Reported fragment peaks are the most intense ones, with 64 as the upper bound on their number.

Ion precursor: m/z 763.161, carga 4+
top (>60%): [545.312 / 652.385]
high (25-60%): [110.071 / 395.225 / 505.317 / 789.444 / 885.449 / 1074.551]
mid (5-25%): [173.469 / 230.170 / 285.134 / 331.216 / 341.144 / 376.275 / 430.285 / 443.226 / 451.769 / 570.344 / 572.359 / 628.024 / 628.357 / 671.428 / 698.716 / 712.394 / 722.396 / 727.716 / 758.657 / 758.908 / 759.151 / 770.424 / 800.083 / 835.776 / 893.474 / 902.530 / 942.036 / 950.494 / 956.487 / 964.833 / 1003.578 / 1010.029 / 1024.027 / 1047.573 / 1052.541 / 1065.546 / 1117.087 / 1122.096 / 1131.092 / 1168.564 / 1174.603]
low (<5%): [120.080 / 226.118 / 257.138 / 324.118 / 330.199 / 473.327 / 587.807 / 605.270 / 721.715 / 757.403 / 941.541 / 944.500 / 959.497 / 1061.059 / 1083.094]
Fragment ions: 545.312 b3, 652.385 y3, 789.444 y4, 395.225 y4++, 885.449 b6, 505.317 y2, 110.071 immonium H, 1074.551 b15++, 230.170 whole tag, 376.275 y1, 956.487 b7, 722.396 y14+++, 1131.092 b16++, 1047.573 y13++, 1065.546 b15-H2O++, 1168.564 b9, 902.530 y5, 628.357 y11+++ iso1, 835.776 y17+++, 341.144 internal-DPQ, 758.908 precursor-NH3++++, 1024.027 b14++, 950.494 b13++, 430.285 b2, 628.024 y11+++, 942.036 y11++ iso1, 570.344 internal-PDK(tmt), 1003.578 y6, 451.769 y5++, 1122.096 b16-H2O++, 893.474 b12++, 800.083 b17+++, 331.216 b1, 285.134 internal-HF, 770.424 b5, 758.657 precursor-H2O++++, 698.716 y13+++, 120.080 immonium F, 941.541 y11++, 226.118 internal-PQ, 257.138 internal-HF-CO, 944.500 internal-PDK(tmt)PYN, 1083.094 y14++
Possible identities:
  (tmt)-TVDPQDAPDK(tmt)PYNFTIHFEK(tmt) (near certain)
PTMs: a TMT 6/10/11-plex tag on the N-terminus, a TMT 6/10/11-plex tag on K10 and a TMT 6/10/11-plex tag on K20
Elemental formula: C132[13C]12H216N29[15N]3O40
Calculated mass: 3048.6165 Da
Matched intensity: 86%
Bonds covered: 15 of 19
Source protein: Argininosuccinate synthase (CTHT_0016030, G0S254)

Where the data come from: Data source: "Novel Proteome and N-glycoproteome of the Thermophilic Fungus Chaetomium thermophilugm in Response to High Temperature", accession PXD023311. The sample was prepared from Thermochaetoides thermophila. Sample conditions: strain: CGMCC 3.17990; material: mycelium; medium: CCM medium; time: 3 days growth; temperature: 30, 50 and 55 °C mixed in one TMT set; fraction: 4. The peptides result from digestion with trypsin. Acquisition details: instrument Q Exactive Plus, fragmentation HCD.